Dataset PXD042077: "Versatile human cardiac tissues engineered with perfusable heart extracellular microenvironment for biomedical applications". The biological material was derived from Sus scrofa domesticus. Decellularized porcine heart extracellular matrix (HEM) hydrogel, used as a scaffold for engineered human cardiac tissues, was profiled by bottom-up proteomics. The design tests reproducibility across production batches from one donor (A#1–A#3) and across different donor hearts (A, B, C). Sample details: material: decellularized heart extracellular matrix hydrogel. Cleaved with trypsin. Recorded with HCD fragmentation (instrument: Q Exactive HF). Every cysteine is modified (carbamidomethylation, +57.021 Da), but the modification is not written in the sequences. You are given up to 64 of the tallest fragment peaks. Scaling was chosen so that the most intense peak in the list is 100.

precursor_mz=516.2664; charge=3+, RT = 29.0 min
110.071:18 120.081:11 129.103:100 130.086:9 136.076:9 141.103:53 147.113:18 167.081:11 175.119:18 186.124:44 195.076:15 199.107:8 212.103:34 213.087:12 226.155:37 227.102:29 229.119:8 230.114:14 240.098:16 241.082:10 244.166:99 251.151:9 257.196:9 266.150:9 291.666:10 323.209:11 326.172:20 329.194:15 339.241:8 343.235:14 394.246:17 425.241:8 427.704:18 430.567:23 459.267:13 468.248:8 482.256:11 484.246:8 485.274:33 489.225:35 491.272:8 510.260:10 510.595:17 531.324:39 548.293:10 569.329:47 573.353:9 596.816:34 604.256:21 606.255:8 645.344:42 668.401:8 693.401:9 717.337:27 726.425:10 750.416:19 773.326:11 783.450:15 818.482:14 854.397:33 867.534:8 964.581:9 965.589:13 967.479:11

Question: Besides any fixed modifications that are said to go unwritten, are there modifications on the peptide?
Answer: No.

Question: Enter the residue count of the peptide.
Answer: Length: 13 residues.

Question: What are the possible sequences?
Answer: QEPPKIHLDCPGR
Probability: 99%

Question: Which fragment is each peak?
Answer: 110.071 -> imm H, 175.119 -> y1, 230.114 -> a2, 240.098 -> b2-H2O, 241.082 -> b2-NH3, 323.209 -> int(PPK), 329.194 -> y3, 339.241 -> int(PKI), 427.704 -> y7 2+, 430.567 -> y11 3+, 484.246 -> y8 2+, 489.225 -> y4, 510.260 -> precursor-H2O 3+, 510.595 -> precursor-NH3 3+, 548.293 -> y9 2+, 573.353 -> int(PPKIH), 596.816 -> y10 2+, 604.256 -> y5, 645.344 -> y11 2+, 693.401 -> b6, 717.337 -> y6, 854.397 -> y7, 967.479 -> y8